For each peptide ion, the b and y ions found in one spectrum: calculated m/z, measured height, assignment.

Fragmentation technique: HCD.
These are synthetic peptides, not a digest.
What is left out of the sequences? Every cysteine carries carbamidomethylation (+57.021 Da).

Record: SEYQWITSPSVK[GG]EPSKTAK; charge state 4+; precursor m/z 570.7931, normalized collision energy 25
147.1128 2 y1
217.0819 22 b2
218.1499 2 y2
316.1923 2 y6++
319.1976 1 y3
380.1452 5 b3
429.2419 29 y11+++
458.2525 8 y12+++
491.9351 2 y13+++
501.7826 3 y8++
508.2038 10 b4
551.3168 4 y9++
594.8328 9 y10++
631.3774 8 y6
634.3424 6 y16+++
643.3591 100 y11++
686.8752 37 y12++
688.6968 2 y17+++
694.2831 30 b5
737.3990 80 y13++
760.4199 4 y7
793.9410 12 y14++
807.3672 6 b6
886.9807 16 y15++
908.4149 2 b7
1002.5579 3 y8
1285.7111 2 y11

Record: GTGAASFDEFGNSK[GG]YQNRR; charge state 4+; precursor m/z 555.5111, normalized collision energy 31
159.0764 28 b2
175.1190 2 y1
216.0979 3 b3
287.1350 9 b4
358.1721 2 b5
368.6961 1 y5++
393.8708 1 y8+++
412.8779 1 y9+++
461.9007 6 y10+++
489.7650 3 y6++
533.2811 10 y7++
543.2573 1 y12+++
590.3025 16 y8++
592.2725 5 b7
618.8132 100 y9++
621.2907 2 y14+++
644.9697 1 y15+++
692.3475 80 y10++
707.2995 1 b8
756.8688 53 y11++
814.3822 91 y12++
836.3421 1 b9
887.9164 36 y13++
931.4324 34 y14++
966.9510 13 y15++

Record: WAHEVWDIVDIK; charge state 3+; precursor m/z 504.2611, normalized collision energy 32
147.1128 38 y1
258.1237 1 b2
260.1969 100 y2
294.1918 2 y5++
375.2238 33 y3
395.1826 23 b3
405.1901 4 b6++
462.7036 11 b7++
474.2922 65 y4
524.2252 47 b4
587.3763 46 y5
623.2936 50 b5
627.3299 2 y10++
702.4033 80 y6
809.3729 7 b6
888.4825 14 y7
924.3999 32 b7
987.5510 3 y8
1037.4839 6 b8
1116.5935 3 y9

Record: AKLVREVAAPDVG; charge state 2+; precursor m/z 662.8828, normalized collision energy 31
175.1077 14 y2
200.1394 12 b2
290.1347 3 y3
313.2234 3 b3
387.1874 76 y4
398.7556 1 b7++
412.2918 1 b4
434.2742 7 b8++
458.2245 12 y5
469.7927 23 b9++
518.3191 8 b10++
568.3929 2 b5
575.8326 57 b11++
625.3668 21 b12++
697.4355 3 b6
796.5040 12 b7
867.5411 39 b8
913.4738 2 y9
938.5782 100 b9
1012.5422 4 y10
1125.6262 9 y11
1150.6578 31 b11